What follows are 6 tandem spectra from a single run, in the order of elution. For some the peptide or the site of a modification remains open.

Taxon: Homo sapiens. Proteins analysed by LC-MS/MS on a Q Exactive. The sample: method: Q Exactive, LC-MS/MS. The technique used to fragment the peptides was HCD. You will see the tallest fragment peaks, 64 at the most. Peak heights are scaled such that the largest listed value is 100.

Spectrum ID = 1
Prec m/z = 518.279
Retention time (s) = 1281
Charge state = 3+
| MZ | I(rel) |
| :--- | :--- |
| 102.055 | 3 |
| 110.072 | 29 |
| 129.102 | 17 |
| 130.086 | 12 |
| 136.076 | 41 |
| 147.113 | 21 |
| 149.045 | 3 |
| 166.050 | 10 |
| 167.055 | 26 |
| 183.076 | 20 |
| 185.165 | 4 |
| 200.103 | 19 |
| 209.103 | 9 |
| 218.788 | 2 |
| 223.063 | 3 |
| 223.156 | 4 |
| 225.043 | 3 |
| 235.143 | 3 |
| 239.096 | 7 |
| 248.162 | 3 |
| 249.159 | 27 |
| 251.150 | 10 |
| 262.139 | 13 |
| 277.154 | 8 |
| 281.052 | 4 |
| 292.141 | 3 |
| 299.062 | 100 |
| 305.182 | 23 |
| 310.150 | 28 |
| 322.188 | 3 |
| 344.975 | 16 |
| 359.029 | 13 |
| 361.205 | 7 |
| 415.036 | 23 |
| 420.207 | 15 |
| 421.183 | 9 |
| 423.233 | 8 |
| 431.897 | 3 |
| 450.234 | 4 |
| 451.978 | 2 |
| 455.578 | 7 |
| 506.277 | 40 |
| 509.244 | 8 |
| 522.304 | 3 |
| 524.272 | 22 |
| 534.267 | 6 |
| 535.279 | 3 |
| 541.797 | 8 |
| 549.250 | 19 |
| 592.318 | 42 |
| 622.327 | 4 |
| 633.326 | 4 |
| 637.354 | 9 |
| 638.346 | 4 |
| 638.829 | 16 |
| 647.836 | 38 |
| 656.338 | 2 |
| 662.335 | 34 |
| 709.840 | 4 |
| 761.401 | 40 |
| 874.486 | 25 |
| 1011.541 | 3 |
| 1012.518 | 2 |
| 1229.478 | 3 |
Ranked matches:
- [Acetyl]-KAQTAHIVLEDGTK: favoured
- K[Acetyl]AQTAHIVLEDGTK: outside chance
Protein's organism: Homo sapiens
Marked peaks, assuming the first: [(102.055, "E immonium"), (110.072, "H immonium"), (129.102, "y1-H2O"), (130.086, "y1-NH3"), (147.113, "y1"), (248.162, "y2"), (292.141, "internal-TAH-H2O"), (305.182, "y3"), (310.150, "internal-TAH"), (322.188, "internal-AHI"), (420.207, "y4"), (423.233, "internal-TAHI"), (506.277, "y9(2+)"), (541.797, "y10(2+)"), (549.250, "y5"), (592.318, "y11(2+)"), (647.836, "y12-NH3(2+)"), (662.335, "y6"), (761.401, "y7"), (874.486, "y8"), (1011.541, "y9")]

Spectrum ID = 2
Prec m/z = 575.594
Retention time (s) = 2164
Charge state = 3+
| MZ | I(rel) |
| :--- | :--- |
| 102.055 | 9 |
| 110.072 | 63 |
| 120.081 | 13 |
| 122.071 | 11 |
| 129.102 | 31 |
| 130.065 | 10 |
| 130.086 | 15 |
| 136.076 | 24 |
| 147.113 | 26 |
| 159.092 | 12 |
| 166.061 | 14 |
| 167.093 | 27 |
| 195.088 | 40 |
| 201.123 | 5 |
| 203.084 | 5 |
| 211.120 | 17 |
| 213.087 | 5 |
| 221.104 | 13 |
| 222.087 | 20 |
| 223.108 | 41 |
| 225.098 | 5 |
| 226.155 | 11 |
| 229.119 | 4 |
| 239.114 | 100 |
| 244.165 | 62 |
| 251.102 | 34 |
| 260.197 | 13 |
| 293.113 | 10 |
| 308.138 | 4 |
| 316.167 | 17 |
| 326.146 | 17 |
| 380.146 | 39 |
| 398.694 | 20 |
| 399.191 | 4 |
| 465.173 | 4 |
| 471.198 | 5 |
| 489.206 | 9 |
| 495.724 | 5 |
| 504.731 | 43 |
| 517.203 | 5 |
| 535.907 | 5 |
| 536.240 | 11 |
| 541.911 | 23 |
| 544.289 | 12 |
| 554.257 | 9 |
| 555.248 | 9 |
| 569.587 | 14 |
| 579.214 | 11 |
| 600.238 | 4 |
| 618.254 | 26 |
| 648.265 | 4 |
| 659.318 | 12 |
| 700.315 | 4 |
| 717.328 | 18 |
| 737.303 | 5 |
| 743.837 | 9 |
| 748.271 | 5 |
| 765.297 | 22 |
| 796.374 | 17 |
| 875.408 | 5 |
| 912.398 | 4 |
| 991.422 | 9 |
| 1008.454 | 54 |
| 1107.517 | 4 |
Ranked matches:
- THSYEVPDHDNWPK: secure
Chemical formula: C77H105N21O25
Monoisotopic mass: 1723.7590 Da
Protein's organism: Homo sapiens
Marked peaks: [(102.055, "E immonium"), (110.072, "H immonium"), (129.102, "y1-H2O"), (130.086, "y1-NH3"), (136.076, "Y immonium"), (147.113, "y1"), (159.092, "W immonium"), (201.123, "internal-EV-CO"), (211.120, "a2"), (213.087, "internal-PD"), (221.104, "b2-H2O"), (223.108, "internal-SY-CO"), (225.098, "internal-HS"), (226.155, "y2-H2O"), (229.119, "internal-EV"), (239.114, "b2"), (244.165, "y2"), (251.102, "internal-SY"), (293.113, "internal-YE"), (308.138, "b3-H2O"), (326.146, "b3"), (380.146, "internal-SYE"), (398.694, "y6(2+)"), (465.173, "internal-PDHD"), (471.198, "b4-H2O"), (489.206, "b4"), (495.724, "y8-H2O(2+)"), (504.731, "y8(2+)"), (517.203, "internal-HSYE"), (541.911, "y13(3+)"), (544.289, "y4"), (554.257, "y9(2+)"), (569.587, "p-H2O(3+)"), (579.214, "internal-PDHDN"), (600.238, "b5-H2O"), (618.254, "b5"), (648.265, "b11(2+)"), (659.318, "y5"), (700.315, "y11(2+)"), (717.328, "b6"), (743.837, "y12(2+)"), (765.297, "internal-PDHDNW"), (796.374, "y6"), (991.422, "y8-NH3"), (1008.454, "y8"), (1107.517, "y9")]

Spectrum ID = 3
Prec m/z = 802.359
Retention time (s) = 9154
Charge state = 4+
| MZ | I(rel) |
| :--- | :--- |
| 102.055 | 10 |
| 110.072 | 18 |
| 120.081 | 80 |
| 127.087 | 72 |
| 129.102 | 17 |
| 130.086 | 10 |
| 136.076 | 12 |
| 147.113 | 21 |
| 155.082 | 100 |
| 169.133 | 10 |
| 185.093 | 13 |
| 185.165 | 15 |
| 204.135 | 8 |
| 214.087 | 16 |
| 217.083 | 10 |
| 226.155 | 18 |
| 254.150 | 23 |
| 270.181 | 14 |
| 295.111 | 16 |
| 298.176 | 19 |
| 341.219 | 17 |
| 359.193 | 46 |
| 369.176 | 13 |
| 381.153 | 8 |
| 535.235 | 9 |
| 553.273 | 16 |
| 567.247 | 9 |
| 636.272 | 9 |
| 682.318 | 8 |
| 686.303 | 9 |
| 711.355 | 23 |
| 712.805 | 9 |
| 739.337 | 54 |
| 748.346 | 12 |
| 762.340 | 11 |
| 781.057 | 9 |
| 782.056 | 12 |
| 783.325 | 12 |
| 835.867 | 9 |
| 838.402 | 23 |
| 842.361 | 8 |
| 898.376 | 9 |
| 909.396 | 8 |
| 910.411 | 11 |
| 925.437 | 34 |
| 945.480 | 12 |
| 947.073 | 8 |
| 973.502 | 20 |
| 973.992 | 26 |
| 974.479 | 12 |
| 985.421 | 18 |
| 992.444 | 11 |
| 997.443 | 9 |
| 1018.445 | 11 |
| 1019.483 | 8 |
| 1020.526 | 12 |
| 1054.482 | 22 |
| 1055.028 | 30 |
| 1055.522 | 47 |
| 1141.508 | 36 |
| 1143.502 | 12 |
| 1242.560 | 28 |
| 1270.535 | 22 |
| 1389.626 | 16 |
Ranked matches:
- GPVDGLC[Carbamidomethyl]DHSLSEGVFM[Oxidation]FTSESVGEGHPDK: secure
Chemical formula: C136H204N36O50S2
Monoisotopic mass: 3205.3968 Da
Protein's organism: Homo sapiens
Marked peaks: [(102.055, "E immonium"), (110.072, "H immonium"), (120.081, "F immonium"), (127.087, "a2"), (129.102, "y1-H2O"), (130.086, "y1-NH3"), (147.113, "y1"), (155.082, "b2"), (185.093, "y5(3+)"), (217.083, "internal-SE"), (226.155, "a3"), (254.150, "b3"), (295.111, "internal-FM[Oxidation]"), (359.193, "y3"), (369.176, "b4"), (381.153, "internal-GEGH"), (553.273, "y5"), (682.318, "y6"), (686.303, "y13-H2O(2+)"), (712.805, "b14(2+)"), (739.337, "y7"), (762.340, "b15(2+)"), (835.867, "b16(2+)"), (838.402, "y8"), (842.361, "y15(2+)"), (909.396, "b17(2+)"), (925.437, "y9"), (1054.482, "y10"), (1141.508, "y11"), (1242.560, "y12"), (1389.626, "y13")]

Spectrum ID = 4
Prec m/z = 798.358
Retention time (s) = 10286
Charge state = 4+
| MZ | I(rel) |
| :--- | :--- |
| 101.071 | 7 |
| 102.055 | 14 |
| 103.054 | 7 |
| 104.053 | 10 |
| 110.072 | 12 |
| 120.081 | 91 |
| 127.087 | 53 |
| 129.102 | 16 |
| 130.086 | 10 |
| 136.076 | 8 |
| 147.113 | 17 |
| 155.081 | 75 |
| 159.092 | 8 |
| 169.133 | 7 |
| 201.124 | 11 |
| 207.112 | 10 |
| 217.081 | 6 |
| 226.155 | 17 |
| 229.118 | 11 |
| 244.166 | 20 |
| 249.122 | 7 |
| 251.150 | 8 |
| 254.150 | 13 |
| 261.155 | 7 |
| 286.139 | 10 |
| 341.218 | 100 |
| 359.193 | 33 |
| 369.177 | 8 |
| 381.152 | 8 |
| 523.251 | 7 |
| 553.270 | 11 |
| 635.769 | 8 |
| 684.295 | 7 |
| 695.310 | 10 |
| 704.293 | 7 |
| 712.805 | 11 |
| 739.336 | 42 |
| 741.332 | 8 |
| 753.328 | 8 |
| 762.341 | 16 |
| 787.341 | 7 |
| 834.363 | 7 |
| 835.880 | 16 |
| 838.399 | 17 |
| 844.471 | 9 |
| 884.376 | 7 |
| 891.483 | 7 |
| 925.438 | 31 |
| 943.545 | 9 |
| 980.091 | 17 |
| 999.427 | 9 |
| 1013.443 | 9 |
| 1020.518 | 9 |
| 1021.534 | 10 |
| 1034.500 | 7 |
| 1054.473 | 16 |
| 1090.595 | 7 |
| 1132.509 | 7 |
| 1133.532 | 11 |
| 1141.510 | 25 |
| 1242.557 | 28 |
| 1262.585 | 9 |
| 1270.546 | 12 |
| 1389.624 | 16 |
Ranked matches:
- GPVDGLC[Carbamidomethyl]DHSLSEGVFMFTSESVGEGHPDK: secure
Chemical formula: C136H204N36O49S2
Monoisotopic mass: 3189.4019 Da
Protein's organism: Homo sapiens
Marked peaks: [(102.055, "E immonium"), (104.053, "M immonium"), (110.072, "H immonium"), (120.081, "F immonium"), (127.087, "a2"), (129.102, "y1-H2O"), (130.086, "y1-NH3"), (147.113, "y1"), (155.081, "b2"), (201.124, "internal-SL"), (217.081, "internal-SE"), (226.155, "a3"), (249.122, "internal-FT"), (254.150, "b3"), (286.139, "internal-DGL"), (359.193, "y3"), (369.177, "b4"), (381.152, "internal-GEGH"), (553.270, "y5"), (684.295, "b13(2+)"), (695.310, "y13(2+)"), (712.805, "b14(2+)"), (739.336, "y7"), (753.328, "b15-H2O(2+)"), (762.341, "b15(2+)"), (834.363, "y15(2+)"), (835.880, "b16(2+)"), (838.399, "y8"), (925.438, "y9"), (1054.473, "y10"), (1141.510, "y11"), (1242.557, "y12"), (1389.624, "y13")]

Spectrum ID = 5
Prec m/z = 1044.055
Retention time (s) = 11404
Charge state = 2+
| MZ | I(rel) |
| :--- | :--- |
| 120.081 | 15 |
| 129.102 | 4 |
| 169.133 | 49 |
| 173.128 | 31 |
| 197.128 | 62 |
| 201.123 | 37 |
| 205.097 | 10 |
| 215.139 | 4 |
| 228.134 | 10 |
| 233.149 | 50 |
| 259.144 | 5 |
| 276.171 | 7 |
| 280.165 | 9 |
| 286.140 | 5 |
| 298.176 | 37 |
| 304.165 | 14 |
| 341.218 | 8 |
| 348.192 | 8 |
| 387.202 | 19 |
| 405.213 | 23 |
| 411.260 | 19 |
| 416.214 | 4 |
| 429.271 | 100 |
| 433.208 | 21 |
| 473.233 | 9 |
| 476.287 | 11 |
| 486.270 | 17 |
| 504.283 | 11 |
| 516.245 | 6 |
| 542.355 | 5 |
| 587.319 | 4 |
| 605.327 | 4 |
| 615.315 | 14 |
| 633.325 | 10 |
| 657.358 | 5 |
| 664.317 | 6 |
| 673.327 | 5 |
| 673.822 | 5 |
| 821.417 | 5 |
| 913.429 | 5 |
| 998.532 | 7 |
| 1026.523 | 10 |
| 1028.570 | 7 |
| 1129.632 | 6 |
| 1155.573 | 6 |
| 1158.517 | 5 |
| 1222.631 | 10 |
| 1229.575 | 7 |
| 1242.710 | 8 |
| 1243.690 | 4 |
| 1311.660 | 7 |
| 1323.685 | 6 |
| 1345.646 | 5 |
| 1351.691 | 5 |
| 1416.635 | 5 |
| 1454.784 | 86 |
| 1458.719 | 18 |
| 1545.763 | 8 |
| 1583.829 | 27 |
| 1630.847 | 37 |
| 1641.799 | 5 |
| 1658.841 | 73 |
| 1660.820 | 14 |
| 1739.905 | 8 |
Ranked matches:
- TVFGVEPDLTREGGSIPVTL: secure
Chemical formula: C93H151N23O31
Monoisotopic mass: 2086.0946 Da
Protein's organism: Homo sapiens
Marked peaks: [(120.081, "F immonium"), (169.133, "internal-PV-CO"), (173.128, "a2"), (197.128, "internal-PV"), (201.123, "b2"), (205.097, "internal-FG"), (215.139, "y2-H2O"), (233.149, "y2"), (280.165, "internal-SIP-H2O"), (286.140, "internal-GVE"), (298.176, "internal-SIP"), (304.165, "internal-VFG"), (348.192, "b3"), (387.202, "b4-H2O"), (405.213, "b4"), (411.260, "y4-H2O"), (429.271, "y4"), (433.208, "internal-FGVE"), (476.287, "a5"), (486.270, "b5-H2O"), (504.283, "b5"), (542.355, "y5"), (605.327, "a6"), (615.315, "b6-H2O"), (633.325, "b6"), (821.417, "b16-NH3(2+)"), (1028.570, "y10"), (1129.632, "y11"), (1242.710, "y12"), (1454.784, "y14"), (1458.719, "b14"), (1545.763, "b15"), (1583.829, "y15"), (1630.847, "a16"), (1641.799, "b16-NH3"), (1658.841, "b16"), (1739.905, "y17")]

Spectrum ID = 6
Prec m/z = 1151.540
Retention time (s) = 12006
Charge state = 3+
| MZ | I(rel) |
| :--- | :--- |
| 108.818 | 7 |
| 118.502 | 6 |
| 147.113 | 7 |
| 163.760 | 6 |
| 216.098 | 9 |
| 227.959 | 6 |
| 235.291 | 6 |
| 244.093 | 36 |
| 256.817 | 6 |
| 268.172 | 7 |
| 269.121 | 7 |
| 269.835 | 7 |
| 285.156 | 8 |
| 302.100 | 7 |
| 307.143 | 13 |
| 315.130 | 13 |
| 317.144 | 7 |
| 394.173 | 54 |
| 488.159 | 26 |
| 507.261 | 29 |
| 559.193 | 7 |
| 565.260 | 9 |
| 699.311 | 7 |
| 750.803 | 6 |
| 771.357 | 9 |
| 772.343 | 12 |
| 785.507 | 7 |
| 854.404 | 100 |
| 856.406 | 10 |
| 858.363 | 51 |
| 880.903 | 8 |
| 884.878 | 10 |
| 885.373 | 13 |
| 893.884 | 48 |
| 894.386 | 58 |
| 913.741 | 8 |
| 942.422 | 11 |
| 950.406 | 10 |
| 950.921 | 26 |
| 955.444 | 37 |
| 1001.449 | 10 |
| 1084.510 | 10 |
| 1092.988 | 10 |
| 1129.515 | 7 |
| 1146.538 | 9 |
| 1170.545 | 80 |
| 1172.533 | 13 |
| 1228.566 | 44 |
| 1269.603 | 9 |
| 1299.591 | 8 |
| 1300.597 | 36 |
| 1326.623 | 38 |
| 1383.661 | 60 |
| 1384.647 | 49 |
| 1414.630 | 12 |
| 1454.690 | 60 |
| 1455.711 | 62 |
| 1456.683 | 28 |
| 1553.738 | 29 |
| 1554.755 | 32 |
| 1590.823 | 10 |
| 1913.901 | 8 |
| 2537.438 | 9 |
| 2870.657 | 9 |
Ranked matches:
- NEAAC[Carbamidomethyl]DIARQVADEGDALVAGGVSQTPSYLSC[Carbamidomethyl]K: secure
Chemical formula: C142H230N42O54S2
Monoisotopic mass: 3451.5984 Da
Protein's organism: Homo sapiens
Marked peaks: [(147.113, "y1"), (216.098, "a2"), (244.093, "b2"), (285.156, "internal-VAGG"), (302.100, "internal-DEG"), (307.143, "y2"), (315.130, "b3"), (317.144, "internal-SQT"), (394.173, "y3"), (507.261, "y4"), (565.260, "b10(2+)"), (699.311, "b13-NH3(2+)"), (772.343, "b14(2+)"), (854.404, "y7"), (858.363, "b16(2+)"), (884.878, "b17-H2O(2+)"), (885.373, "b17-NH3(2+)"), (893.884, "b17(2+)"), (894.386, "b17(2+) isotope"), (955.444, "y8"), (1001.449, "b9"), (1129.515, "b10"), (1170.545, "y10"), (1228.566, "b11"), (1269.603, "y11"), (1299.591, "b12"), (1326.623, "y12"), (1383.661, "y13"), (1414.630, "b13"), (1454.690, "y14"), (1553.738, "y15"), (1554.755, "y15 isotope")]